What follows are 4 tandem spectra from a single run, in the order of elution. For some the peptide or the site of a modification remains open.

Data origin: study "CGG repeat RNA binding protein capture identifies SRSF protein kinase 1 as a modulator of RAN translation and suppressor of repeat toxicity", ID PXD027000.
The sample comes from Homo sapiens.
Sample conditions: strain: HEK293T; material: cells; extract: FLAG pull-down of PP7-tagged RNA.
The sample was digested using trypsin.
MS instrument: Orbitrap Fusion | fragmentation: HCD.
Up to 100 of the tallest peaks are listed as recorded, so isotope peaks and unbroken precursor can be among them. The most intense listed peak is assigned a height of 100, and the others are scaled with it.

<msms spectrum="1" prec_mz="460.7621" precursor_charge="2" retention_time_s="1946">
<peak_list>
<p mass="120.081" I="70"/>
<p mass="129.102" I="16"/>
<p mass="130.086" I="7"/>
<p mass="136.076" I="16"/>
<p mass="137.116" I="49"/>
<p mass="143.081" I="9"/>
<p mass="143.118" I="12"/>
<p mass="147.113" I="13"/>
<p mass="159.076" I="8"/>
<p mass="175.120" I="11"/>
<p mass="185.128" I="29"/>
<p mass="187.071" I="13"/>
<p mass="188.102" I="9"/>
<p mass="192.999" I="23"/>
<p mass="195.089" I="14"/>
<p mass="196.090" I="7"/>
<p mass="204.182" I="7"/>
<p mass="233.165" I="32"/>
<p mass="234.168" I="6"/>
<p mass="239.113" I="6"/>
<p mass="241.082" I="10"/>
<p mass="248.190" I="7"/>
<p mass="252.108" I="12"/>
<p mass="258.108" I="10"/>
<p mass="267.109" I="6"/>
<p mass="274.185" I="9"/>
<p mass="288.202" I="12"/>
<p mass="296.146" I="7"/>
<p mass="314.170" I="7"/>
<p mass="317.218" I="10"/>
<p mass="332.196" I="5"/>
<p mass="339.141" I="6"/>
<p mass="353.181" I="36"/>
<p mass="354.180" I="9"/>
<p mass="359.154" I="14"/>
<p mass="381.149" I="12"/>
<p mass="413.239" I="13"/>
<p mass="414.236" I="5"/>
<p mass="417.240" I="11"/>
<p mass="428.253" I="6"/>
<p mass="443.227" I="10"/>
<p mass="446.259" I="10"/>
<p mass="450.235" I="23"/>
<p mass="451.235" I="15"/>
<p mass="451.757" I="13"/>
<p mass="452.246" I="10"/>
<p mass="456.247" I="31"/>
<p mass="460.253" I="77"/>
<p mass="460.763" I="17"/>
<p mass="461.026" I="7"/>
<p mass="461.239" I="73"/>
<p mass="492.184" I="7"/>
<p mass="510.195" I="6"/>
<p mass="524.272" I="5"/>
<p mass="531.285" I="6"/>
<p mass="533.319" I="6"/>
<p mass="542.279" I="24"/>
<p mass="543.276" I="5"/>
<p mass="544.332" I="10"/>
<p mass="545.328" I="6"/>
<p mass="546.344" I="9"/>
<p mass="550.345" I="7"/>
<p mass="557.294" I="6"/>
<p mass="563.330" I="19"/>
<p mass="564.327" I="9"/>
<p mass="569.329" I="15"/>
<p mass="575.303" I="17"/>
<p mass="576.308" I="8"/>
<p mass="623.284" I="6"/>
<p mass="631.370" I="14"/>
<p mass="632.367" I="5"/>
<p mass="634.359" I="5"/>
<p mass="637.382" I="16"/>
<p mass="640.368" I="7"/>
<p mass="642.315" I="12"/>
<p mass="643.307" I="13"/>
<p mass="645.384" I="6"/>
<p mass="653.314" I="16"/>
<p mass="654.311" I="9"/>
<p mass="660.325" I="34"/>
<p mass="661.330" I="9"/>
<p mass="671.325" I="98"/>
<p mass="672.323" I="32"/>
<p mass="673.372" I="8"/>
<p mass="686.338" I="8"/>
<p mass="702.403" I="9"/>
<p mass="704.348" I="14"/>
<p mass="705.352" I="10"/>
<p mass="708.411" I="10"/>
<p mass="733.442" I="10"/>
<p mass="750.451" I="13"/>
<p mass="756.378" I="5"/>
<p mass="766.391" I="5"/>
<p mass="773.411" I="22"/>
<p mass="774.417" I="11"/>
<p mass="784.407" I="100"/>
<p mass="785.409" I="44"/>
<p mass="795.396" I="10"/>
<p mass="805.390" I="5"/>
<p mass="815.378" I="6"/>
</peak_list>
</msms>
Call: K[+8.0142]LEEVER[+10.0083]
Estimated probability: 99%
Chemical formula: C26[13C]12H67N5[15N]6O14; Backbone bonds with an ion: 6 of 6
Interpreted peaks: 185.128 -> y1 +R[+10.0083] | 314.170 -> y2 +E | 413.239 -> y3 +V | 542.279 -> y4 +E | 671.325 -> y5 +E | 784.407 -> y6 +L | 524.272 -> y4-H2O | 653.314 -> y5-H2O | 766.391 -> y6-H2O | 451.757 -> p-H2O 2+ | 452.246 -> p-NH3 2+ | 460.763 -> p 2+ | 672.323 -> y5 isotope | 785.409 -> y6 isotope

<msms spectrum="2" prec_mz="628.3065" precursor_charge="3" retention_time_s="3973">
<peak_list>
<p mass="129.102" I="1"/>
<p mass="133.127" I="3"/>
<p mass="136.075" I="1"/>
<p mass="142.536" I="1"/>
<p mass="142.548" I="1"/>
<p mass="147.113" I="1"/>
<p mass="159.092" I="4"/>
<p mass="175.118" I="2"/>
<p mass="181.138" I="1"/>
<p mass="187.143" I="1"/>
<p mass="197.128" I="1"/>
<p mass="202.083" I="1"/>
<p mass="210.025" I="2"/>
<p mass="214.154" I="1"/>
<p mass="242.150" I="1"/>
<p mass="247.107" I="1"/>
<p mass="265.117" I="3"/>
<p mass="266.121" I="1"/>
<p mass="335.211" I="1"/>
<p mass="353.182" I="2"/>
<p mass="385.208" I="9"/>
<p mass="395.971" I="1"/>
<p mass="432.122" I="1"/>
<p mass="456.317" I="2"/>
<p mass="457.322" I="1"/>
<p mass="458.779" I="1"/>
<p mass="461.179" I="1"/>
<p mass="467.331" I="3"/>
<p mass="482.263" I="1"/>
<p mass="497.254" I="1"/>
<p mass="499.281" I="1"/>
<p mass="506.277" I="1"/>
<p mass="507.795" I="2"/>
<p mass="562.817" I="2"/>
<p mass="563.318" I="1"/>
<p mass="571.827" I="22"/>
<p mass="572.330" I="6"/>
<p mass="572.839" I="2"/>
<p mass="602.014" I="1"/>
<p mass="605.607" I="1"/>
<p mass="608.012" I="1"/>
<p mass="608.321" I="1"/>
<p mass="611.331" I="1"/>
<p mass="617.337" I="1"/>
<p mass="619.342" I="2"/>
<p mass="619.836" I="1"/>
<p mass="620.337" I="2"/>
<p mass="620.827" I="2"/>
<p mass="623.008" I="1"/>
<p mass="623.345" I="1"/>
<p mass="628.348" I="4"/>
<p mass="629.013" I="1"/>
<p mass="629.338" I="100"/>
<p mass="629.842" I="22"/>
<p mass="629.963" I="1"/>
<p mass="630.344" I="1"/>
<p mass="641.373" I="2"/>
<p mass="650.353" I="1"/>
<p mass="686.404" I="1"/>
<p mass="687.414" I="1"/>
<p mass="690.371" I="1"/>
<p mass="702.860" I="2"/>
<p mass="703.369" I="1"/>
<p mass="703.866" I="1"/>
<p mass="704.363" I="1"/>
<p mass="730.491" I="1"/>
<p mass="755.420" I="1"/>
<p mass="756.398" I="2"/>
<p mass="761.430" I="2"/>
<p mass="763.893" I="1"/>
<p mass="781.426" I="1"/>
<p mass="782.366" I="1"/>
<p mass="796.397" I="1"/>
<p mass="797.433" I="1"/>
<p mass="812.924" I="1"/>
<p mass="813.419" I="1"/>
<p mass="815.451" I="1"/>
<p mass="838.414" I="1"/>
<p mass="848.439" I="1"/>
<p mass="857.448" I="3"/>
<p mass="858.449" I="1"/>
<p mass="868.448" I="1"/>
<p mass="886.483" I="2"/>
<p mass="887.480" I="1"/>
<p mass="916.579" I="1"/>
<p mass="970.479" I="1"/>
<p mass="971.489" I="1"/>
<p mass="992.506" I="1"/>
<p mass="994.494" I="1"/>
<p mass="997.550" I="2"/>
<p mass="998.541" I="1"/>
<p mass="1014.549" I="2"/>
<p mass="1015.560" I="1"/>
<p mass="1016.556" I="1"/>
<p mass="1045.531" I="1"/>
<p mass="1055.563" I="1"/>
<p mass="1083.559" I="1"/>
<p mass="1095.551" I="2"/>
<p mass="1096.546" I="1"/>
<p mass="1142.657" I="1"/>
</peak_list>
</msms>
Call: EYWM[+15.9949]DPEGEMK[+4.0251]PGR[+6.0201]K[+4.0251]
Estimated probability: 35%
Other candidates: other (65%)
Interpreted peaks: 467.331 -> y4 | 730.491 -> y6 +MK[+4.0251] | 458.779 -> y8 2+ +GE | 1142.657 -> y10 +PE | 571.827 -> y10 2+ | 702.860 -> y12 2+ +M[+15.9949]D | 133.127 -> y1-H2O | 562.817 -> y10-H2O 2+ | 620.337 -> y11-H2O 2+ | 620.827 -> y11-NH3 2+ | 461.179 -> b3-H2O | 265.117 -> a2 | 136.075 -> immonium Y | 159.092 -> immonium W | 266.121 -> a2 isotope | 563.318 -> y10-H2O 2+ isotope | 572.330 -> y10 2+ isotope

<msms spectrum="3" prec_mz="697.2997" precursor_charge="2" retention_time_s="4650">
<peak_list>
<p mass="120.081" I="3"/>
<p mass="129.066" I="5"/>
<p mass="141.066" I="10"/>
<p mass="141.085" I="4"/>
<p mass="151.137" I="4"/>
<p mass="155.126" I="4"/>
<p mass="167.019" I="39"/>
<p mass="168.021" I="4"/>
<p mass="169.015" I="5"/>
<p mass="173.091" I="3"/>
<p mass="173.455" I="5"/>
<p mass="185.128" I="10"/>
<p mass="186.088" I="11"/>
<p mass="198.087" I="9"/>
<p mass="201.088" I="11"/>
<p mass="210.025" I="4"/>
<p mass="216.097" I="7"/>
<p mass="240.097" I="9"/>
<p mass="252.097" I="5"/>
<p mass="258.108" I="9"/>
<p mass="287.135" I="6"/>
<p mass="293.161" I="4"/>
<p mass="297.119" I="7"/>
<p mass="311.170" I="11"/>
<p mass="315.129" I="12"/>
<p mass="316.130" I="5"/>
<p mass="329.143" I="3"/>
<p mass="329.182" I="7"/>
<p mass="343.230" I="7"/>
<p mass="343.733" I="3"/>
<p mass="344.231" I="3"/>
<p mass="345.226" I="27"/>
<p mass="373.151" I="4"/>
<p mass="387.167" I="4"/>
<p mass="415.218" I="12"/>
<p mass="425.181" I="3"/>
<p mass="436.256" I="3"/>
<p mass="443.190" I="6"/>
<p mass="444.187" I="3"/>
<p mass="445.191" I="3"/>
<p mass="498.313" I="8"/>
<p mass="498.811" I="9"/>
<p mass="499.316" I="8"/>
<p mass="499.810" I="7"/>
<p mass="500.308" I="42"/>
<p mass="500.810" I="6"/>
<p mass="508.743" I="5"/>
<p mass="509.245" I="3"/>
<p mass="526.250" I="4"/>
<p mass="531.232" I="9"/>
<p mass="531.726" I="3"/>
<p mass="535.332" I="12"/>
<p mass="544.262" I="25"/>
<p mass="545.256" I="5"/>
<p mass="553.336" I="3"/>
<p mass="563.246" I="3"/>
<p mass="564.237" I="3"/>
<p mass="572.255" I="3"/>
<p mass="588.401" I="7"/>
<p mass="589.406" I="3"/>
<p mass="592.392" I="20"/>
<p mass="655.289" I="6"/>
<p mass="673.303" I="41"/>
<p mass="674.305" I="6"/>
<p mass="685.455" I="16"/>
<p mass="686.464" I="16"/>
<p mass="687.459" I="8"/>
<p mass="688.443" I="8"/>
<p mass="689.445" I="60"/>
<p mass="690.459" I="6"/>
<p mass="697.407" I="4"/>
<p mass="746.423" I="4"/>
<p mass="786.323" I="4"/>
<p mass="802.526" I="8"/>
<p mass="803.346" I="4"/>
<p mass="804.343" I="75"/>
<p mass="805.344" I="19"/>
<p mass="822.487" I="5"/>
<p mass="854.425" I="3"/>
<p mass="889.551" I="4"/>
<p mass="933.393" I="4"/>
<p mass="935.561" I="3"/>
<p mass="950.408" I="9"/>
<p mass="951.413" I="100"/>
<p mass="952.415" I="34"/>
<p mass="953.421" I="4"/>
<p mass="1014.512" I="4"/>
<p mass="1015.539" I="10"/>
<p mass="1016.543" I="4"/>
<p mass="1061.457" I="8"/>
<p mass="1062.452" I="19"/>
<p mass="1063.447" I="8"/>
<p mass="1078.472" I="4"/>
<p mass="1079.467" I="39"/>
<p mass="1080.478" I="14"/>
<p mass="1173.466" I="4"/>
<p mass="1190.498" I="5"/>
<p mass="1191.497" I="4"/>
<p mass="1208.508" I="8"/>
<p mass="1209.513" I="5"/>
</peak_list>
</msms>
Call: GGAEQFMEETER[+10.0083]
Estimated probability: 99%
Chemical formula: C50[13C]6H86N12[15N]4O23S; Backbone bonds with an ion: 8 of 11
Interpreted peaks: 185.128 -> y1 +R[+10.0083] | 415.218 -> y3 +TE | 544.262 -> y4 +E | 673.303 -> y5 +E | 804.343 -> y6 +M | 951.413 -> y7 +F | 1079.467 -> y8 +Q | 1208.508 -> y9 +E | 186.088 -> b3 +GGA | 315.129 -> b4 +E | 443.190 -> b5 +Q | 526.250 -> y4-H2O | 655.289 -> y5-H2O | 786.323 -> y6-H2O | 933.393 -> y7-H2O | 1061.457 -> y8-H2O | 1062.452 -> y8-NH3 | 531.232 -> y8-H2O 2+ | 531.726 -> y8-NH3 2+ | 1190.498 -> y9-H2O | 297.119 -> b4-H2O | 425.181 -> b5-H2O | 572.255 -> b6-H2O | 287.135 -> a4 | 129.066 -> internal-GA | 173.091 -> internal-AE-CO | 201.088 -> internal-AE | 240.097 -> internal-EQ-H2O | 258.108 -> internal-EQ | 120.081 -> immonium F | 316.130 -> b4 isotope | 674.305 -> y5 isotope | 805.344 -> y6 isotope | 952.415 -> y7 isotope | 953.421 -> y7 2nd isotope | 1063.447 -> y8-NH3 isotope | 1080.478 -> y8 isotope | 1191.497 -> y9-H2O isotope | 1209.513 -> y9 isotope

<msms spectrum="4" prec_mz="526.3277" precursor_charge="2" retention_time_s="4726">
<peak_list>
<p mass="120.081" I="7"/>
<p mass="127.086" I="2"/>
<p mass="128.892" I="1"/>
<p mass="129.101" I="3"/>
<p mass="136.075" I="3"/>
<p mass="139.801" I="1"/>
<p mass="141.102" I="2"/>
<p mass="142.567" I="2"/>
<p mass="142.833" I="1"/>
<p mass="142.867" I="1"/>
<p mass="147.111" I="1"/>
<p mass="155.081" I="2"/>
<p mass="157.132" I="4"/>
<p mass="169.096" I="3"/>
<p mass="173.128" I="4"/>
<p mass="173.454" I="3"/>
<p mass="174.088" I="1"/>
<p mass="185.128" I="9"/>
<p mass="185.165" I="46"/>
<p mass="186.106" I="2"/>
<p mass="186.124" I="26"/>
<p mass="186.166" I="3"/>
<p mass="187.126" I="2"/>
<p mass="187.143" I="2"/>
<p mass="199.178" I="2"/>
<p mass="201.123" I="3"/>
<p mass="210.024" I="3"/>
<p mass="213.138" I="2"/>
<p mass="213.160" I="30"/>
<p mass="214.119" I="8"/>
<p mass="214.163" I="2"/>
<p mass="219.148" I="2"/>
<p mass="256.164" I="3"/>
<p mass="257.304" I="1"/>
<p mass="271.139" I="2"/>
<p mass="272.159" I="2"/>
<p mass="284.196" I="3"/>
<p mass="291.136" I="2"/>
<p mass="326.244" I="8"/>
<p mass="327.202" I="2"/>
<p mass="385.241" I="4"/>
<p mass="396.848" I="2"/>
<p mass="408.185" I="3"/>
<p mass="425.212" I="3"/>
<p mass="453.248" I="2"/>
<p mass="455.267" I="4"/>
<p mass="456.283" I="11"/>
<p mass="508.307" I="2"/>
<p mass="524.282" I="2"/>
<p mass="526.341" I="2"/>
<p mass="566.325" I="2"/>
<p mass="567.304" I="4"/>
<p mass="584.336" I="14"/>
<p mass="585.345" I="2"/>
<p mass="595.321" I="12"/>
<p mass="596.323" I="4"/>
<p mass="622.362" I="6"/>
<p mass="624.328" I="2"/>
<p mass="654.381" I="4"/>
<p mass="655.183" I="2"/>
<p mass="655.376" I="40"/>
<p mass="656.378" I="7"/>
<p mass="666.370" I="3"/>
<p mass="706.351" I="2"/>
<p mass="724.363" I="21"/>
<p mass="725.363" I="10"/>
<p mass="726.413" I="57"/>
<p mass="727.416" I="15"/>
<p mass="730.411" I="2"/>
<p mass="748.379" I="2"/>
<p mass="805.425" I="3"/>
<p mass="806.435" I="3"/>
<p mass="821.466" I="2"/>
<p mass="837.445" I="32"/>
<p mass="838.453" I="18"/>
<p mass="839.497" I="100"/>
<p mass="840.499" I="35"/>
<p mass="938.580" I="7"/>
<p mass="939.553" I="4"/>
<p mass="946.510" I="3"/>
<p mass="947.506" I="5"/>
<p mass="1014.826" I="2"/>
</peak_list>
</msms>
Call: IVLAAQAISR[+10.0083]
Estimated probability: 95%
Chemical formula: C40[13C]6H84N10[15N]4O13; Backbone bonds with an ion: 8 of 9
Interpreted peaks: 185.128 -> y1 +R[+10.0083] | 272.159 -> y2 +S | 385.241 -> y3 +I | 456.283 -> y4 +A | 584.336 -> y5 +Q | 655.376 -> y6 +A | 726.413 -> y7 +A | 839.497 -> y8 +L | 213.160 -> b2 +IV | 326.244 -> b3 +L | 566.325 -> y5-H2O | 185.165 -> a2 | 173.128 -> internal-IS-CO | 201.123 -> internal-IS | 256.164 -> internal-LAA | 271.139 -> internal-AAQ | 284.196 -> internal-VLA | 186.166 -> a2 isotope | 214.163 -> b2 isotope | 585.345 -> y5 isotope | 656.378 -> y6 isotope | 727.416 -> y7 isotope | 840.499 -> y8 isotope